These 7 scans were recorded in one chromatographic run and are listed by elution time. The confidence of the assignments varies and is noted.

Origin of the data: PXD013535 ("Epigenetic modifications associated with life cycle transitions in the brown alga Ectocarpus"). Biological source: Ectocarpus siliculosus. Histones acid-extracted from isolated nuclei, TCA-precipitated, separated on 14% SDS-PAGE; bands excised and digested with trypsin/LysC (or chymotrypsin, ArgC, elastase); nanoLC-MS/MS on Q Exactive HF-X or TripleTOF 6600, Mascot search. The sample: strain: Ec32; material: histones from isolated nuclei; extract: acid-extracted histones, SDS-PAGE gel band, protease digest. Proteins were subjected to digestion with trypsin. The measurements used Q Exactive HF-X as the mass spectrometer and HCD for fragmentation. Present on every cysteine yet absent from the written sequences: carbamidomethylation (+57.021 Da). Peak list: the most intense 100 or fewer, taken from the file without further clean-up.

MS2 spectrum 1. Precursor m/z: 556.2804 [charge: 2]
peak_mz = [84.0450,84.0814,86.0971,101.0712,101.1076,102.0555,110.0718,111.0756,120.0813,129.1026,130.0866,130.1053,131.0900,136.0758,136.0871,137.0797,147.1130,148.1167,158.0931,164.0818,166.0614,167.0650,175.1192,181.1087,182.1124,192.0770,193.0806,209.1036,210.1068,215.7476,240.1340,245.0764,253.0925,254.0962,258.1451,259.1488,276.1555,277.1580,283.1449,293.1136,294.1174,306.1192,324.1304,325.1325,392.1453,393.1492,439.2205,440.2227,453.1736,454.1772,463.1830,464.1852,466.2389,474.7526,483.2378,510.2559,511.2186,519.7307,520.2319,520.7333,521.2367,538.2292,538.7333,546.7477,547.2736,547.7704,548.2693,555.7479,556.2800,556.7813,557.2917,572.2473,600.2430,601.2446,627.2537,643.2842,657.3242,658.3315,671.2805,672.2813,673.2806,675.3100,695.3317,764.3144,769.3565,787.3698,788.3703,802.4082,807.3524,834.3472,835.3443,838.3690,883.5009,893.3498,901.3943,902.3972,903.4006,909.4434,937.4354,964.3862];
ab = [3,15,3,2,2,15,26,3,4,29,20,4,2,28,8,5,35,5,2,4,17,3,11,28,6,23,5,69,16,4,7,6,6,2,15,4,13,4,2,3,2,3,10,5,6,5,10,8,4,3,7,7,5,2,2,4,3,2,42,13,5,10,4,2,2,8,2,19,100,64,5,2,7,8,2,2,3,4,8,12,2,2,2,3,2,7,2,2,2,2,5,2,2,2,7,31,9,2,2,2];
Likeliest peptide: YPREEYVR
Probability: 30%
Assignments: 175.1192 is y1; 695.3317 is y5; 474.7526 is y7++; 675.3100 is b5; 838.3690 is b6; 937.4354 is b7; 158.0931 is y1-NH3; 466.2389 is y7-NH3++; 909.4434 is a7; 547.2736 is precursor-H2O++; 547.7704 is precursor-NH3++; 556.2800 is precursor++; 84.0450 is E-H2O immonium; 102.0555 is E immonium; 136.0758 is Y immonium; 137.0797 is Y immonium isotope; 548.2693 is precursor-NH3++ isotope; 556.7813 is precursor++ isotope
Likely also present: AHDEFAYEK (2+, m/z 555.25): 147.1130 is y1; 209.1036 is b2; 276.1555 is y2; 324.1304 is b3; 439.2205 is y3; 453.1736 is b4; 510.2559 is y4; 600.2430 is b5; 657.3242 is y5; 671.2805 is b6; 901.3943 is y7

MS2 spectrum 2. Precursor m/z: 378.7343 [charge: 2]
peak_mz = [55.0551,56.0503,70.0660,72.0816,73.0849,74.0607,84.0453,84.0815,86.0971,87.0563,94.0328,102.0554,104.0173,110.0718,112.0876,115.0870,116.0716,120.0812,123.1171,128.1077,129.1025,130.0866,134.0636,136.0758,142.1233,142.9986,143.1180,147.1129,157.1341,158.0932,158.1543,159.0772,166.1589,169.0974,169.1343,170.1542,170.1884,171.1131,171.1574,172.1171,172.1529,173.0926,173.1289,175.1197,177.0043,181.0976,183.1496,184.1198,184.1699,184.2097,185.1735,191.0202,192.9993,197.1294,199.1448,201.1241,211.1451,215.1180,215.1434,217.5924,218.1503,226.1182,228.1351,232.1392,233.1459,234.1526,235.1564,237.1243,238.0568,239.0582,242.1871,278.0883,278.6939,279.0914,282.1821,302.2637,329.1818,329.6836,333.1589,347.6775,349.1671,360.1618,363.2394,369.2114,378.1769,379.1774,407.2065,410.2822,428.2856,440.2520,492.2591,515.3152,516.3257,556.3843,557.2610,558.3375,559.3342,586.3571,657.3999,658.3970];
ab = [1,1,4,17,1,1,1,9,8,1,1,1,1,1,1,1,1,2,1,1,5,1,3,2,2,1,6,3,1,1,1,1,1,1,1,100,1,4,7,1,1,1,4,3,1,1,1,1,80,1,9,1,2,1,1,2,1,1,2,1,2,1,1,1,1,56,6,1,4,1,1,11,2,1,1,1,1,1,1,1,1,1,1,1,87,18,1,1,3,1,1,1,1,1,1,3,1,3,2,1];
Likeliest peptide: VAASPLAK
Probability: 75%
Assignments: 147.1129 is y1; 218.1503 is y2; 428.2856 is y4; 515.3152 is y5; 586.3571 is y6; 657.3999 is y7; 171.1131 is b2; 329.1818 is b4; 129.1025 is y1-H2O; 130.0866 is y1-NH3; 201.1241 is y2-NH3; 143.1180 is a2; 70.0660 is P immonium; 72.0816 is V immonium; 84.0815 is K-NH3 immonium; 86.0971 is L/I immonium; 73.0849 is V immonium isotope; 172.1171 is b2 isotope; 658.3970 is y7 isotope

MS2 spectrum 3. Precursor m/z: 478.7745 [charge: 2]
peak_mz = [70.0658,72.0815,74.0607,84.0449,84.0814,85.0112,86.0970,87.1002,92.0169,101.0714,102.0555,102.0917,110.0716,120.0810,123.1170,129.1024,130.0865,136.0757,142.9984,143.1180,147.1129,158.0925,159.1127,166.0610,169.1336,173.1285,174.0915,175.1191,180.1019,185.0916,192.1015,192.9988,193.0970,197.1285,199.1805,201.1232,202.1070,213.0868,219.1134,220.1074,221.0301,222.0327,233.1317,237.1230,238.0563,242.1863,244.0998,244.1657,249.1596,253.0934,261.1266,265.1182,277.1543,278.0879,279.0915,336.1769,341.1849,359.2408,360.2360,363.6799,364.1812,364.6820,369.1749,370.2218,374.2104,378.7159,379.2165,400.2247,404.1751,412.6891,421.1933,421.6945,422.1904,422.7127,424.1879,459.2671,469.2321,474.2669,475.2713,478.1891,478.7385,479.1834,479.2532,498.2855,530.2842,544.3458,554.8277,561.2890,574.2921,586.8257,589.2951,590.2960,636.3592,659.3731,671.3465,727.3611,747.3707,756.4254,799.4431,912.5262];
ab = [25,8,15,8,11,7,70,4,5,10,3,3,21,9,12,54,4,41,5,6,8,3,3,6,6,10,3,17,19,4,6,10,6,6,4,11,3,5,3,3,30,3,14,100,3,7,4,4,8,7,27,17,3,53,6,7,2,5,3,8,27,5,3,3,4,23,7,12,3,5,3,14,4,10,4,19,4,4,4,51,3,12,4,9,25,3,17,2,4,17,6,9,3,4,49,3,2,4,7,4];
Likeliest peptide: LSPDGVLQK
Probability: 65%
Assignments: 147.1129 is y1; 244.1657 is y4++; 544.3458 is y5; 659.3731 is y6; 756.4254 is y7; 378.7159 is y7++; 201.1232 is b2; 129.1024 is y1-H2O; 130.0865 is y1-NH3; 173.1285 is a2; 70.0658 is P immonium; 72.0815 is V immonium; 84.0449 is Q-NH3 immonium; 84.0814 is K-NH3 immonium; 86.0970 is L/I immonium; 101.0714 is Q immonium; 87.1002 is L/I immonium isotope; 379.2165 is y7++ isotope

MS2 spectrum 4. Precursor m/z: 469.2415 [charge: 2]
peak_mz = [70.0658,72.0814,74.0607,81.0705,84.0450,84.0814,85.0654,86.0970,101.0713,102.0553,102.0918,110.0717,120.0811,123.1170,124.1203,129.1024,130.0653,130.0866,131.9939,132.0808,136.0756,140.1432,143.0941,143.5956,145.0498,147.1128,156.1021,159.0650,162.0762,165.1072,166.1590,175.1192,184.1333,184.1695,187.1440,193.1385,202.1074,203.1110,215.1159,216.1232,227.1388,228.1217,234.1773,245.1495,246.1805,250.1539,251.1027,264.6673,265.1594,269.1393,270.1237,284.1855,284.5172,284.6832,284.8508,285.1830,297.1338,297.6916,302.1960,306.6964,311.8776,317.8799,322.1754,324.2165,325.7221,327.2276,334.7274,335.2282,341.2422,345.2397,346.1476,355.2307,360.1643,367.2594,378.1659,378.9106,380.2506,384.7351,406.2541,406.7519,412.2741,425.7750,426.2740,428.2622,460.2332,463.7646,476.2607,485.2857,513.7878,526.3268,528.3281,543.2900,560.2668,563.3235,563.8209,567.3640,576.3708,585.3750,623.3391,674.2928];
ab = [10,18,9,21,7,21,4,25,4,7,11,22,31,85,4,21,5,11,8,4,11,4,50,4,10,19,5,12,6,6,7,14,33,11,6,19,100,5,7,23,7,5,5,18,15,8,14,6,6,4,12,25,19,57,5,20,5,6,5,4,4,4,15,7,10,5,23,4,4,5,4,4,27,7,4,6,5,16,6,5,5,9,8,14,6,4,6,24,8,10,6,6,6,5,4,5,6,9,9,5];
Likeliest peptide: unidentified

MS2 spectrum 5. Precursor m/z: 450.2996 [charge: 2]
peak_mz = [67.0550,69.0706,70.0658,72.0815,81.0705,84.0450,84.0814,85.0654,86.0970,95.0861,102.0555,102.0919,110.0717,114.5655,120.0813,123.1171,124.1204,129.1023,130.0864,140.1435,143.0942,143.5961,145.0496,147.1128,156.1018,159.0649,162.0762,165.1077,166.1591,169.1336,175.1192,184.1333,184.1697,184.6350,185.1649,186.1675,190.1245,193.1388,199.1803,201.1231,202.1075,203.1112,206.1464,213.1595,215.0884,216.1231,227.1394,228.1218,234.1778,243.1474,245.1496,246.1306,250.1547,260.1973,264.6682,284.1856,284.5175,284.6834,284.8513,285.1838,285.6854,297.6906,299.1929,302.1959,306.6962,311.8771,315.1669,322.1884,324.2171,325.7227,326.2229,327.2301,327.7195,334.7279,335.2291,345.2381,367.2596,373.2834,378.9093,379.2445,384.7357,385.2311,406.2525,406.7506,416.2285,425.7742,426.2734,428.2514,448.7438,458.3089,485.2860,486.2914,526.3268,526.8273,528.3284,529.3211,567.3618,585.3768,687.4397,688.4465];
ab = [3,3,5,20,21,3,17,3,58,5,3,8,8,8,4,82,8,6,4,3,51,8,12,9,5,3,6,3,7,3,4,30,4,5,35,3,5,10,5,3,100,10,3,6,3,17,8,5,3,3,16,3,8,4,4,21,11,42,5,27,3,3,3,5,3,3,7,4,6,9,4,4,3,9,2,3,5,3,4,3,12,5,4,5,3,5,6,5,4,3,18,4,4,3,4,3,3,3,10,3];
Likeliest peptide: VINSLLLK
Probability: 80%
Assignments: 147.1128 is y1; 260.1973 is y2; 373.2834 is y3; 687.4397 is y6; 213.1595 is b2; 129.1023 is y1-H2O; 130.0864 is y1-NH3; 185.1649 is a2; 72.0815 is V immonium; 84.0814 is K-NH3 immonium; 86.0970 is L/I immonium; 186.1675 is a2 isotope; 688.4465 is y6 isotope

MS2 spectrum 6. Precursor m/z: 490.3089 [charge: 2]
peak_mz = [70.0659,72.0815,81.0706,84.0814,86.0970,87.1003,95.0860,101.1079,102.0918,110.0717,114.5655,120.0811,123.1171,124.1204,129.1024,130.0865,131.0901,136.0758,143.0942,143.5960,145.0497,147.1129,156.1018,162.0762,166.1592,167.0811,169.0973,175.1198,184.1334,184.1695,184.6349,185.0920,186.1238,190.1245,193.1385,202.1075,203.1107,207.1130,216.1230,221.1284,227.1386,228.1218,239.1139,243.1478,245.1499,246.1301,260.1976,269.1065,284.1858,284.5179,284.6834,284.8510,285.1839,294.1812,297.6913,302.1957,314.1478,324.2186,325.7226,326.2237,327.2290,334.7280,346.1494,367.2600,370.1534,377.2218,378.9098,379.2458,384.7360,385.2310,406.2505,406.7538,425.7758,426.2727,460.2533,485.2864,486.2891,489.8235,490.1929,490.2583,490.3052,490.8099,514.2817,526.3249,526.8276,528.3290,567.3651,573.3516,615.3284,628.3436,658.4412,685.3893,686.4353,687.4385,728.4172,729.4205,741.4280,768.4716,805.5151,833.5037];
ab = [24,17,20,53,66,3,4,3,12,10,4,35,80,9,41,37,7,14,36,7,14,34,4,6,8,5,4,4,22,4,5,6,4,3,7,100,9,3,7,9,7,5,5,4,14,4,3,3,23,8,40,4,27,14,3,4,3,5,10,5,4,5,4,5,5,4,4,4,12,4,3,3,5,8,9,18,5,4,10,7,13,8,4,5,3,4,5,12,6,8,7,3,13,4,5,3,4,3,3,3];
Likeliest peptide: none found
Several fragments fit a peptide of similar m/z: KPSFPALLTHMVK (3+, m/z 490.28): 147.1129 is y1; 377.2218 is y3; 460.2533 is b4; 514.2817 is y4; 615.3284 is y5; 628.3436 is b6; 728.4172 is y6; 741.4280 is b7

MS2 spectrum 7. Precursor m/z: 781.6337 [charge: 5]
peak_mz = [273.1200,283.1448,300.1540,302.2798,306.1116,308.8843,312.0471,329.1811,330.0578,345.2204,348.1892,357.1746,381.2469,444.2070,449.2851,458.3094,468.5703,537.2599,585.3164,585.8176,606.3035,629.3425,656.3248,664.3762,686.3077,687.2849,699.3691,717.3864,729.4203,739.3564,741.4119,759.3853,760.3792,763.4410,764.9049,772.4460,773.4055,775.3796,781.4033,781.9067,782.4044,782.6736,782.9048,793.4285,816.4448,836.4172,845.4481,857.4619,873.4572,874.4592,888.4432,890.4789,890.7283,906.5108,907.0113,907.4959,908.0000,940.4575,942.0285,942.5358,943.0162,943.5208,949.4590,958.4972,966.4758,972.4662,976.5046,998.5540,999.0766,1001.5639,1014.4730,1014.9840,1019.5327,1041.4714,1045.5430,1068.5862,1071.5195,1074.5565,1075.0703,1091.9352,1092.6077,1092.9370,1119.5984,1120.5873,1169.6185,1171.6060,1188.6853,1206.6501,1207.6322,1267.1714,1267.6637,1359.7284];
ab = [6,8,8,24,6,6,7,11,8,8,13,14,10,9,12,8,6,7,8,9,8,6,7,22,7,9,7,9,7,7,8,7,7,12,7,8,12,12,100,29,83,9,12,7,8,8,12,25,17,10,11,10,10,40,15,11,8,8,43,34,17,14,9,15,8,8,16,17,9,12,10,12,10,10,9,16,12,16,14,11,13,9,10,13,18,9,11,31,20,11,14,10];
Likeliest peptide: not identified